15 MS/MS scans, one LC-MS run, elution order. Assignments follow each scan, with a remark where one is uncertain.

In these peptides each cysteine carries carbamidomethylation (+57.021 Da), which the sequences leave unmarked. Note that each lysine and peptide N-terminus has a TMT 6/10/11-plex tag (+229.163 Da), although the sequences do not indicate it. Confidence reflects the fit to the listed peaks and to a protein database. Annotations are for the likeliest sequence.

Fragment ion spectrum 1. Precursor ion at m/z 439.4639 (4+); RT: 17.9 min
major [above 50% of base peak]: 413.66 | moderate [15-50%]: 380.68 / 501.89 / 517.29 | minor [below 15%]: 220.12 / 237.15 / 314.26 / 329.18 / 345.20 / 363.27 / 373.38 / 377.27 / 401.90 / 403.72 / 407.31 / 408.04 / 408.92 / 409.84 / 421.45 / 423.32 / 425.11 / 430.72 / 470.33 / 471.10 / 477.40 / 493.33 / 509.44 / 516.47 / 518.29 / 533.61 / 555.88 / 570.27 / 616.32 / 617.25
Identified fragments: [(408.92, "y7++"), (501.89, "y8++"), (570.27, "y9++"), (413.66, "y10+++"), (345.20, "b1"), (517.29, "b3"), (616.32, "b4"), (377.27, "b5++"), (380.68, "y6++ or y9+++"), (518.29, "b3 13C"), (617.25, "b4 13C")]
Top hit: N[+0.9840]GDVHWGNCRPGR, probability 98%
Precursor neutral mass: 1753.826 Da; Order not shown by the fragments: G2-D3, G7-R13

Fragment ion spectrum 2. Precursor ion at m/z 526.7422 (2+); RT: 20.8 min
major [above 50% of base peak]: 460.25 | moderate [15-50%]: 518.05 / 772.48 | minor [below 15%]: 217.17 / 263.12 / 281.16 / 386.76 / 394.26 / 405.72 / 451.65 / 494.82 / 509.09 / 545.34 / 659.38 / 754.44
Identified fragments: [(281.16, "y2"), (394.26, "y3"), (545.34, "b3"), (659.38, "b4"), (772.48, "b5"), (263.12, "y2-H2O"), (754.44, "b5-H2O"), (518.05, "prec-H2O++")]
Top hit: GEENLM[+15.9949]D, probability 99%
Precursor neutral mass: 1051.470 Da; Peptide ends: one end was not made by the enzyme; Order not shown by the fragments: G1-E3, M6-D7

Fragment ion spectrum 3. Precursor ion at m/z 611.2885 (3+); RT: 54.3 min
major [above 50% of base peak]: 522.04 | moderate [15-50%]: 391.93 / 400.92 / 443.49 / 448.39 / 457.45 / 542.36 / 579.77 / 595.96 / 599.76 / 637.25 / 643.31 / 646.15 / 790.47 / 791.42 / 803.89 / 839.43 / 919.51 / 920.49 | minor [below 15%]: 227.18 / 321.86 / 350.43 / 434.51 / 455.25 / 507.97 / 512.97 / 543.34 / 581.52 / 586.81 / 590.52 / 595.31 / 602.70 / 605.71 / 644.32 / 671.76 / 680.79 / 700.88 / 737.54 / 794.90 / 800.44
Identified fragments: [(227.18, "y2"), (455.25, "y4"), (542.36, "y5"), (643.31, "y6"), (790.47, "y7"), (919.51, "y8"), (595.96, "y11++"), (321.86, "b3++"), (350.43, "b4++"), (800.44, "b5"), (400.92, "b5++"), (457.45, "b6++"), (522.04, "b7++"), (595.31, "b8++"), (646.15, "b9++"), (507.97, "y9-H2O++"), (512.97, "b7-H2O++"), (605.71, "prec-H2O+++")]
Top hit: CHDGTIEFTSIDAH, probability 99%
Precursor neutral mass: 1830.844 Da; Peptide ends: one end was not made by the enzyme; Order not shown by the fragments: C1-D3, I11-D12, A13-H14

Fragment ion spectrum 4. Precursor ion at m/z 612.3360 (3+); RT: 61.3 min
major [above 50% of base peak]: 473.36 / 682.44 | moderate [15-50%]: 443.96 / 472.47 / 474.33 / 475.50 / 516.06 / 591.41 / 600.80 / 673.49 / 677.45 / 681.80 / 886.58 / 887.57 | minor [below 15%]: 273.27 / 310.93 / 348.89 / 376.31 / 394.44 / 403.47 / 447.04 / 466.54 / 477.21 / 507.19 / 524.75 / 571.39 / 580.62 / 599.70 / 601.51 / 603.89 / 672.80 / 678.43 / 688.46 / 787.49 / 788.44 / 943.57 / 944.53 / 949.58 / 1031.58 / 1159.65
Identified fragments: [(376.31, "y1"), (473.36, "y2"), (310.93, "y3++"), (677.45, "y4"), (403.47, "y5++"), (447.04, "y6++"), (949.58, "y7"), (524.75, "y8++"), (688.46, "b4"), (787.49, "b5"), (886.58, "b6"), (443.96, "b6++"), (943.57, "b7"), (472.47, "b7++"), (681.80, "b11++"), (788.44, "y5-NH3"), (466.54, "y7-H2O++"), (1031.58, "y8-NH3"), (599.70, "b10-H2O++"), (672.80, "b11-H2O++"), (273.27, "a1"), (394.44, "b5++ or y5-H2O++"), (516.06, "b8++ or y8-H2O++"), (474.33, "y2 13C"), (678.43, "y4 13C")]
Top hit: ALNCVVGSQGM[+15.9949]PK, probability 99%
Precursor neutral mass: 1833.986 Da; Peptide ends: one end was not made by the enzyme; Order not shown by the fragments: A1-C4

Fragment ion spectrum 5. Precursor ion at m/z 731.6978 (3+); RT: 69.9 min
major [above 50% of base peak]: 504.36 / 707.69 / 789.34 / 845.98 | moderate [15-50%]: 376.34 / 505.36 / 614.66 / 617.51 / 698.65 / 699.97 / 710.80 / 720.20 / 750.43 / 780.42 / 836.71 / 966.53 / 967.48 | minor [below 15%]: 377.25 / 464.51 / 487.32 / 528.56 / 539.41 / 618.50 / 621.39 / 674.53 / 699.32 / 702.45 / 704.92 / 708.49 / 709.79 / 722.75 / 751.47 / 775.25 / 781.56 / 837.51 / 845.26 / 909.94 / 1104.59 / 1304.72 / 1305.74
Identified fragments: [(376.34, "y1"), (504.36, "y2"), (617.51, "y3"), (780.42, "y4"), (464.51, "y5++"), (528.56, "y6++"), (614.66, "y8++"), (722.75, "y10++"), (621.39, "b3"), (750.43, "b4"), (966.53, "b6"), (707.69, "b10++"), (845.26, "b12++"), (487.32, "y2-NH3"), (836.71, "y12++ or b12-H2O++"), (377.25, "y1 13C"), (505.36, "y2 13C"), (618.50, "y3 13C"), (751.47, "b4 13C"), (781.56, "y4 13C")]
Top hit: EYVESEN[+0.9840]GQM[+15.9949]YIQK, probability 85%; else EYVESENGQ[+0.9840]M[+15.9949]YIQK, probability 10%
Positional isomers that this scan does not fully resolve.
Precursor neutral mass: 2192.072 Da; Order not shown by the fragments: E1-V3, S5-E6, N7-G8

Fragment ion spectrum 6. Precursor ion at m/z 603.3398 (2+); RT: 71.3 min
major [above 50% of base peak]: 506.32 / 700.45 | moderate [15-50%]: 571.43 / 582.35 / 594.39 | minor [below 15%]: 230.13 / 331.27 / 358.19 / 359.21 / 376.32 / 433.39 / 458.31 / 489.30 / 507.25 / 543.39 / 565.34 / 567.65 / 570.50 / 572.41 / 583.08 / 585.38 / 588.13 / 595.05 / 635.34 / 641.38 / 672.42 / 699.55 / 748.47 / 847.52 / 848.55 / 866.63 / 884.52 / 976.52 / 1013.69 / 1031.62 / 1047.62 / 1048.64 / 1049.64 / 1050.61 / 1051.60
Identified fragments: [(506.32, "y4"), (635.34, "y5"), (748.47, "y6"), (847.52, "y7"), (359.21, "b1"), (458.31, "b2"), (571.43, "b3"), (700.45, "b4"), (884.52, "b6"), (1031.62, "b7"), (489.30, "y4-NH3"), (866.63, "b6-H2O"), (1013.69, "b7-H2O"), (331.27, "a1"), (543.39, "a3"), (672.42, "a4"), (594.39, "prec-H2O++"), (507.25, "y4 13C"), (572.41, "b3 13C"), (848.55, "y7 13C")]
Top hit: Q[+0.9840]VLEPSFR, probability 99%
Precursor neutral mass: 1204.665 Da; Order not shown by the fragments: P5-S6

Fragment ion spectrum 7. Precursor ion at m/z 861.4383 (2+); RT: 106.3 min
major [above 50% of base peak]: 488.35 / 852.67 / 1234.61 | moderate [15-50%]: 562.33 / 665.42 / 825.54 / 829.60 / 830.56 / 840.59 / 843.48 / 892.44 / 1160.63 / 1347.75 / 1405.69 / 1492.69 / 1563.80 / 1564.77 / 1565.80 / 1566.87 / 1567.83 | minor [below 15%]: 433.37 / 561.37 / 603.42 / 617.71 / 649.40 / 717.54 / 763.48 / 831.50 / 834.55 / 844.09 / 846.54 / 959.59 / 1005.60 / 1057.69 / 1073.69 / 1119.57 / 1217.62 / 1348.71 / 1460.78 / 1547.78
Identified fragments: [(488.35, "y4"), (603.42, "y5"), (717.54, "y6"), (830.56, "y7"), (959.59, "y8"), (1073.69, "y9"), (1160.63, "y10"), (1405.69, "y13"), (562.33, "b4"), (649.40, "b5"), (763.48, "b6"), (892.44, "b7"), (1005.60, "b8"), (1119.57, "b9"), (1234.61, "b10"), (1347.75, "b11"), (1460.78, "b12"), (1547.78, "b13"), (1217.62, "b10-NH3"), (852.67, "prec-H2O++"), (831.50, "y7 13C")]
Top hit: SGGMSNELNN[+0.9840]IISR, probability 99%
Precursor neutral mass: 1720.862 Da; Order not shown by the fragments: G2-M4

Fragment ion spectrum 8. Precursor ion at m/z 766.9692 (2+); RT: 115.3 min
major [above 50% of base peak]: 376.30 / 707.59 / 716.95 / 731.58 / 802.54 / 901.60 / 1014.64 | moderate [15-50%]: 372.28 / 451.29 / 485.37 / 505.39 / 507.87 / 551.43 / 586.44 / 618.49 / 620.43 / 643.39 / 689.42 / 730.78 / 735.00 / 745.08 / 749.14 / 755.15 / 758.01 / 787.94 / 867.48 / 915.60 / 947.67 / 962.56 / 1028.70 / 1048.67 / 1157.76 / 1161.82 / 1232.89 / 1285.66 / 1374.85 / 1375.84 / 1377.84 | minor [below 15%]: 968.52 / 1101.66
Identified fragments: [(376.30, "y1"), (505.39, "y2"), (618.49, "y3"), (731.58, "y4"), (947.67, "y6"), (1048.67, "y7"), (1161.82, "y8"), (1232.89, "y9"), (372.28, "b2"), (485.37, "b3"), (586.44, "b4"), (802.54, "b6"), (915.60, "b7"), (1028.70, "b8"), (1157.76, "b9"), (758.01, "prec-H2O++")]
Top hit: AALTTDIIEK, probability 99%
Precursor neutral mass: 1531.924 Da; Peptide ends: one end was not made by the enzyme; Order not shown by the fragments: T5-D6

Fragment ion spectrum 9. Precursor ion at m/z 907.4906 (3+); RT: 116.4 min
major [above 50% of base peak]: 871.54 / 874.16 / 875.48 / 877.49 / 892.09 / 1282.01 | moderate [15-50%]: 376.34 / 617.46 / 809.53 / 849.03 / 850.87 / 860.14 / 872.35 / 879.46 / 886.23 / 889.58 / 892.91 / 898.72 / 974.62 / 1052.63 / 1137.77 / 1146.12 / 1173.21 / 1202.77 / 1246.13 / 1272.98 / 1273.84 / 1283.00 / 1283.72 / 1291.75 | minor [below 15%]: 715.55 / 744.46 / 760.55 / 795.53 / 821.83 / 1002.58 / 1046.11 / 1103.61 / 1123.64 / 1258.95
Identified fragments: [(376.34, "y1"), (617.46, "y4"), (877.49, "y6"), (1291.75, "y10"), (809.53, "y13++"), (874.16, "y14++"), (1046.11, "y17++"), (1146.12, "y19++"), (1202.77, "y20++"), (974.62, "b7"), (1103.61, "b8"), (1273.84, "b10"), (821.83, "b13++"), (1052.63, "b17++"), (1137.77, "b19++"), (1173.21, "b20++"), (715.55, "b11++ or y11-H2O++")]
Top hit: SITVTQDEGIRPS[+27.9949]TTMEGLAK, probability 50%; else SITVTQDEGIRPST[+27.9949]TMEGLAK, probability 25%; else SITVTQDEGIRPSTT[+27.9949]MEGLAK, probability 15%
Positional isomers that this scan does not fully resolve.
Precursor neutral mass: 2719.450 Da

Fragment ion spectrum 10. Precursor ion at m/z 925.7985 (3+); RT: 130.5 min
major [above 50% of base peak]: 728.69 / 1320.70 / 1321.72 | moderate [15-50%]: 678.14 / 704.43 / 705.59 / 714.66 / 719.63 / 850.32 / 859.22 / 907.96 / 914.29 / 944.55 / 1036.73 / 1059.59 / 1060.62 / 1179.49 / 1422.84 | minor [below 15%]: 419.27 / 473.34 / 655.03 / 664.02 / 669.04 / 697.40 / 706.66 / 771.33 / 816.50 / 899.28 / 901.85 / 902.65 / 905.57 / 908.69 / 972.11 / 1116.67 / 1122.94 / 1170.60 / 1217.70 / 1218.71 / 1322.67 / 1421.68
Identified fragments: [(419.27, "y3"), (704.43, "y6"), (1320.70, "y12"), (1421.68, "y13"), (859.22, "y16++"), (816.50, "b6"), (944.55, "b7"), (1059.59, "b8"), (1116.67, "b9"), (1217.70, "b10"), (678.14, "b11++"), (728.69, "b12++"), (972.11, "b17++"), (1036.73, "b18++"), (1122.94, "b20++"), (1179.49, "b21++"), (719.63, "b12-H2O++"), (1218.71, "b22-H2O++"), (1060.62, "b8 13C"), (1321.72, "y12 13C")]
Top hit: ESIGSLQN[+0.9840]GTHTPSTAMETAIPFR, probability 90%
Precursor neutral mass: 2774.374 Da; Order not shown by the fragments: E1-L6, P13-M17, T19-A20, P22-R24

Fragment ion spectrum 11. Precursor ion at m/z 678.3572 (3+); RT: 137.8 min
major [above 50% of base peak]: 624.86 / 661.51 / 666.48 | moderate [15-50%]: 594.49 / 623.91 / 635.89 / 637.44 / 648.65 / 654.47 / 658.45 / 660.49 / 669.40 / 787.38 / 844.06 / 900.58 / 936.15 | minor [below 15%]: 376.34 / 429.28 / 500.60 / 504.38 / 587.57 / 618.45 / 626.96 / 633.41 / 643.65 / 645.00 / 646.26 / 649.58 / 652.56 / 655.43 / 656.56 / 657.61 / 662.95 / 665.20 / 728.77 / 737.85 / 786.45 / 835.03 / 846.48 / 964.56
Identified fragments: [(658.45, "y7"), (846.48, "y9"), (429.28, "b2"), (786.45, "b5"), (594.49, "b10++"), (645.00, "b11++"), (737.85, "b13++"), (787.38, "b14++"), (844.06, "b15++"), (900.58, "b16++"), (936.15, "b17++"), (964.56, "b18++"), (635.89, "b11-H2O++"), (835.03, "b15-H2O++")]
Top hit: AQDIEAGDGTTSVVIIAGS, probability 90%
Precursor neutral mass: 2032.050 Da; Peptide ends: one end was not made by the enzyme; Order not shown by the fragments: A1-Q2, D3-E5, A6-T10

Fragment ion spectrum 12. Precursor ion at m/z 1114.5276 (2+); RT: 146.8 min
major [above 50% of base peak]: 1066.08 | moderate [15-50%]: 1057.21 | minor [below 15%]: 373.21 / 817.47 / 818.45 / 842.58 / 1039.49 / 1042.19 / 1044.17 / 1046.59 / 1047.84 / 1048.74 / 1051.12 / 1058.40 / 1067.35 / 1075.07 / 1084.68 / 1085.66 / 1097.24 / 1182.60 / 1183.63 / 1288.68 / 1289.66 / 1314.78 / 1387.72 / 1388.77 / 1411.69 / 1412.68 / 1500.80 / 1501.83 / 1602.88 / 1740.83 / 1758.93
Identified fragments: [(373.21, "y3"), (1411.69, "y12"), (817.47, "b5"), (1046.59, "b7"), (1288.68, "b9"), (1387.72, "b10"), (1500.80, "b11"), (842.58, "y8-H3PO4"), (1084.68, "y10-H3PO4"), (818.45, "b5 13C"), (1412.68, "y12 13C")]
Top hit: NINMDNDLEVLTSS[+79.9663]PTR, probability 60%; else NINMDNDLEVLTS[+79.9663]SPTR, probability 20%; else NINMDNDLEVLT[+79.9663]SSPTR, probability 5%; else another sequence or form, probability 15%
Positional isomers that this scan does not fully resolve.
Precursor neutral mass: 2227.041 Da

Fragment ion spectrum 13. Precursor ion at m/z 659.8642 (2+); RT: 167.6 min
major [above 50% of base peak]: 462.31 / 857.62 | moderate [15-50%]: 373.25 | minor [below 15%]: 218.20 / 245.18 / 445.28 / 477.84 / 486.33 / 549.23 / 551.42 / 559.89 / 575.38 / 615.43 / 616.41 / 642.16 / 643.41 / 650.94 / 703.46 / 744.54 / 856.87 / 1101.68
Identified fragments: [(218.20, "y2"), (462.31, "y4"), (575.38, "y5"), (703.46, "y6"), (616.41, "b4"), (744.54, "b5"), (857.62, "b6"), (1101.68, "b8"), (445.28, "y4-NH3"), (650.94, "prec-H2O++")]
Top hit: GSELQLPFQA, probability 90%
Precursor neutral mass: 1317.714 Da; Peptide ends: one end was not made by the enzyme; Order not shown by the fragments: G1-L4, P7-F8, Q9-A10

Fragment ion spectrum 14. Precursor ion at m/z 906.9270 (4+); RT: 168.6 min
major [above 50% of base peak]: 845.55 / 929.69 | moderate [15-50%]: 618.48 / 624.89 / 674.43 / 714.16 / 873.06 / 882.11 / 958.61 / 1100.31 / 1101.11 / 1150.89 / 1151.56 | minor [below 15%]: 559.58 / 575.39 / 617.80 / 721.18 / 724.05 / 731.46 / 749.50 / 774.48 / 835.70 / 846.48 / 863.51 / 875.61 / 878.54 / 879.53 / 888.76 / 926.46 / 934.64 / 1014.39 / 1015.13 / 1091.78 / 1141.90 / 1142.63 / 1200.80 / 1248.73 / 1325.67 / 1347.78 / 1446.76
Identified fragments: [(749.50, "y5"), (863.51, "y6"), (934.64, "y7"), (835.70, "y15++"), (1014.39, "y18++"), (1100.31, "y20++"), (1150.89, "y21++"), (618.48, "b4"), (731.46, "b5"), (878.54, "b6"), (1325.67, "b10"), (674.43, "y4-H2O"), (845.55, "y6-H2O"), (1347.78, "y12-NH3"), (846.48, "y6-H2O 13C")]
Top hit: GSDELFSTCVTN[+0.9840]GPFIMSSNSASAANGNDSK, probability 40%; else GSDELFSTCVTNGPFIMSSN[+0.9840]SASAANGNDSK, probability 20%; else another sequence or form, probability 40%
Positional isomers that this scan does not fully resolve.
Precursor neutral mass: 3623.679 Da

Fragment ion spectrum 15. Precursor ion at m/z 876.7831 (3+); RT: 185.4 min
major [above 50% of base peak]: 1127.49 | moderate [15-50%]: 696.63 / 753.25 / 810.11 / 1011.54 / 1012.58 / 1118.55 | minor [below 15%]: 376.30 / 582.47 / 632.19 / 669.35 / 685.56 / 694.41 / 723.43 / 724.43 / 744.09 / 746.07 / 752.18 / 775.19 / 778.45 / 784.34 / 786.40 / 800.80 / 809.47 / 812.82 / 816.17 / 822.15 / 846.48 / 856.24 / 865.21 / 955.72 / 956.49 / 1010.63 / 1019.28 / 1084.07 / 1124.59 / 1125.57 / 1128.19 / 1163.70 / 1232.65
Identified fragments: [(376.30, "y3"), (786.40, "y7"), (1011.54, "y9"), (1124.59, "y10"), (723.43, "b4"), (1163.70, "b8"), (632.19, "b9++"), (696.63, "b10++"), (753.25, "b11++"), (809.47, "b12++"), (1019.28, "b16++"), (1127.49, "b18++"), (744.09, "b11-H2O++"), (1118.55, "b18-NH3++ or b18-H2O++"), (724.43, "b4 13C"), (1012.58, "y9 13C"), (1125.57, "y10 13C")]
Top hit: MQYAPNTQVEILPQGHESPIF, probability 90%
Precursor neutral mass: 2627.327 Da; Peptide ends: one end was not made by the enzyme; Order not shown by the fragments: M1-A4, P5-Q8, P13-Q14, G15-H16, E17-S18, P19-F21

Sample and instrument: Derived from Homo sapiens. The sample: run type: fraction series; strain: Jurkat; material: cells; health: T-cell acute lymphoblastic leukemia cell line; time: 4 hours; tmt channels: vehicle (DMSO) x3, ALV1 1 µM, ALV2 1 µM; fraction: 22. For digestion, trypsin was used. Acquisition details: instrument Orbitrap Fusion Lumos, fragmentation CID. Expect fragment mass errors of up to 0.5 m/z.